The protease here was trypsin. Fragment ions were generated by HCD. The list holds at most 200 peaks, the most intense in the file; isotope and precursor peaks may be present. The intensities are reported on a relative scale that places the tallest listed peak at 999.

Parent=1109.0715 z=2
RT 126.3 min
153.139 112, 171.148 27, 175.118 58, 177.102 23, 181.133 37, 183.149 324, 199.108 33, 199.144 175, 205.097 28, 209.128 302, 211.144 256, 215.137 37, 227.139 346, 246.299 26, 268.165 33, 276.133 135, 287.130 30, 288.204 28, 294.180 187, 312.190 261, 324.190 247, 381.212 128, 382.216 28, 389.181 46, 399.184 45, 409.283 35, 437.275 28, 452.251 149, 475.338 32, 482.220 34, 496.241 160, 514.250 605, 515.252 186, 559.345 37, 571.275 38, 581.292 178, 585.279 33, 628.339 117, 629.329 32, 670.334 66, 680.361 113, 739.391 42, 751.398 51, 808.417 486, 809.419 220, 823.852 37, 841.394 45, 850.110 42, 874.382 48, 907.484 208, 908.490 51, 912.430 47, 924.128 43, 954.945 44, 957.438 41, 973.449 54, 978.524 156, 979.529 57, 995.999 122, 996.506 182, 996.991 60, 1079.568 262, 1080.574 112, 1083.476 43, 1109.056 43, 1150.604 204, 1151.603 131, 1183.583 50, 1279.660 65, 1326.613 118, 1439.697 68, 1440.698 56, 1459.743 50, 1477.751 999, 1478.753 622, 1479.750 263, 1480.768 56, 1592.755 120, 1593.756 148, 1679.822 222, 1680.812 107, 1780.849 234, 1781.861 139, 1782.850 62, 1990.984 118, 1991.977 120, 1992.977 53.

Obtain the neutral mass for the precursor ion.
The value is 2216.128 Da, the product of (m/z − 1.00728) and 2.

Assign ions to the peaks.
1477.751 [y15+], 1478.753 [y15+ M+1], 514.250 [PITSD internal], 808.417 [y8+], 227.139 [b2+], 183.149 [PI-CO internal], 209.128 [b2-H2O+], 1479.750 [y15+ M+2], 1079.568 [y11+], 312.190 [PIT internal], 211.144 [PI internal], 324.190 [b3+], 1780.849 [y18+], 1679.822 [y17+], 809.419 [y8+ M+1], 907.484 [y9+], 1150.604 [y12+], 294.180 [y2+], 515.252 [PITSD internal M+1], 996.506 [y20++ M+1], 581.292 [y5+], 199.144 [a2+], 978.524 [y10+], 452.251 [y4+], 1781.861 [y18+ M+1], 1151.603 [y12+ M+1], 381.212 [y3+], 995.999 [y20++], 1991.977 [y20+ M+1], 1990.984 [y20+], 680.361 [y6+], 1080.574 [y11+ M+1], 1680.812 [y17+ M+1], 1279.660 [y13+], 1782.850 [y18+ M+2], 979.529 [y10+ M+1], 1992.977 [y20+ M+2], 908.490 [y9+ M+1], 751.398 [y7+], 1459.743 [y15-H2O+], 399.184 [PTEA internal], 571.275 [PTEATA internal], 215.137 [IT internal], 409.283 [a4+], 199.108 [PT internal], 382.216 [y3+ M+1], 437.275 [b4+]

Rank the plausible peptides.
[Acetyl]-LAPITSDPTEATAVGAVEASFK, 99%